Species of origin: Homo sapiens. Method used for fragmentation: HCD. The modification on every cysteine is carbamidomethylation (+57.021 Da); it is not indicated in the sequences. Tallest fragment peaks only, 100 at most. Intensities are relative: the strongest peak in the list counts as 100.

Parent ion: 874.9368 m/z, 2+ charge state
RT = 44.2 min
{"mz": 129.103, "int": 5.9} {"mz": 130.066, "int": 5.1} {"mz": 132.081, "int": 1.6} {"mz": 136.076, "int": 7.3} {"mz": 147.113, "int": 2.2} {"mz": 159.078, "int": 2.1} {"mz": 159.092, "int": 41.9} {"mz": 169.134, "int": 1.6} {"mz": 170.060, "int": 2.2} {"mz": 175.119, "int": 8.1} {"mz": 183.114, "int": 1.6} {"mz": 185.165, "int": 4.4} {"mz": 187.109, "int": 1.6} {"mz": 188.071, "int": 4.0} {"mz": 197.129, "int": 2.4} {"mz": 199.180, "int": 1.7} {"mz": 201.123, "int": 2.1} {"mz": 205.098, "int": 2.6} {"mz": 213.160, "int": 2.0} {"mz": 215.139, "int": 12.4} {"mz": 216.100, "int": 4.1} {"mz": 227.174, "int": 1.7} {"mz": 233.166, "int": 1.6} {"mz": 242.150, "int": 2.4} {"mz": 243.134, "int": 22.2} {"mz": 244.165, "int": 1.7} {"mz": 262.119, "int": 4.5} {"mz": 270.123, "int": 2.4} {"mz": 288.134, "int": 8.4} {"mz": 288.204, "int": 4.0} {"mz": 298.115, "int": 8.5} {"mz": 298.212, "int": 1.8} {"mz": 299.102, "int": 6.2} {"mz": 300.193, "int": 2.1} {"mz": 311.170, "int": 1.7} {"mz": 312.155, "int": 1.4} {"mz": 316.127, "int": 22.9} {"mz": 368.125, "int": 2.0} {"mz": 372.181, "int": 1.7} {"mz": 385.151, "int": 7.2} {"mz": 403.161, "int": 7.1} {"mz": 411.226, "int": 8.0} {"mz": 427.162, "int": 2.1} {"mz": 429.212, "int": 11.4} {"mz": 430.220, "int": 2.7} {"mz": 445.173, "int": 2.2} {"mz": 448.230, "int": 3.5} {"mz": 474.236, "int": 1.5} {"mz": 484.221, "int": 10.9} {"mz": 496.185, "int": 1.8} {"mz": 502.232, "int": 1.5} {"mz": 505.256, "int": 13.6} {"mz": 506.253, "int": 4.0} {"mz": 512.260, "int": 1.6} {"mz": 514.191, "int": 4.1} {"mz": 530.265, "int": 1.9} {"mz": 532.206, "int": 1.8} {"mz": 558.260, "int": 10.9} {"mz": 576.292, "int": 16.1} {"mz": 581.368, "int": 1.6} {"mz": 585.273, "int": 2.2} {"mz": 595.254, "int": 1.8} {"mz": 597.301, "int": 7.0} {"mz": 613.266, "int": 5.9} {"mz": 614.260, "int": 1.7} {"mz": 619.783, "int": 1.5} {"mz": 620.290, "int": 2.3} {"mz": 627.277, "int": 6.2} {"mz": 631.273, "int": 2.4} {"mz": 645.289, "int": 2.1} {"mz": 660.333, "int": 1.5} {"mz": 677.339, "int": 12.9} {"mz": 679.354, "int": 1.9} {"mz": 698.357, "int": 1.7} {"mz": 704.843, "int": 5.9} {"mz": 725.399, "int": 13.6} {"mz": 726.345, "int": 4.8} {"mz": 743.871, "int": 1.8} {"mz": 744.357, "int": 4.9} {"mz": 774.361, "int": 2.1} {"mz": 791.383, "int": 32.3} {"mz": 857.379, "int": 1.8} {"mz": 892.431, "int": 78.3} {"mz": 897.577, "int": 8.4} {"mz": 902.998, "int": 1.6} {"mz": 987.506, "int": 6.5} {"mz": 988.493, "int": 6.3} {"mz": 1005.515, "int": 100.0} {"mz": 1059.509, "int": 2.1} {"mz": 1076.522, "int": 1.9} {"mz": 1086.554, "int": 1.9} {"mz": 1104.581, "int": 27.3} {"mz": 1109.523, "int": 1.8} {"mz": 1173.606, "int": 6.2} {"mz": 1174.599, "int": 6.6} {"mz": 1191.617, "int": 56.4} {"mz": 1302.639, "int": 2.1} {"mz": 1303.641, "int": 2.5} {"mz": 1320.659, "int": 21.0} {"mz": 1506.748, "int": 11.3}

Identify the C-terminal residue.
Arginine [R].

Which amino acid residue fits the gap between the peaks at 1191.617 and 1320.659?
The step is 129.042; glutamate (E) has residue mass 129.043 and matches it.

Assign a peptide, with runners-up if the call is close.
IEWESVLTNTAGCLR (prob. 99%)

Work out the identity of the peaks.
y1: 175.119
y2: 288.204
y3: 448.230
y4: 505.256
y5: 576.292
y6: 677.339
y7: 791.383
y8: 892.431
y9: 1005.515
y10: 1104.581
y11: 1191.617
y12: 1320.659
y13: 1506.748
b2: 243.134
b3: 429.212
b4: 558.260
b5: 645.289
b6: 744.357
y3-H2O: 430.220
y7-NH3: 774.361
y9-H2O: 987.506
y9-NH3: 988.493
y11-H2O: 1173.606
y11-NH3: 1174.599
y12-H2O: 1302.639
y12-NH3: 1303.641
b5-H2O: 627.277
b6-H2O: 726.345
a2: 215.139
a4: 530.265
int VL-CO: 185.165
int SV: 187.109
int VL: 213.160
int TN: 216.100
int EW-CO: 288.134
int SVL: 300.193
int EW: 316.127
int WES-H2O: 385.151
int WES: 403.161
int EWE-H2O: 427.162
int EWE: 445.173
int WESV: 502.232
int EWES: 532.206
Imm-W: 159.092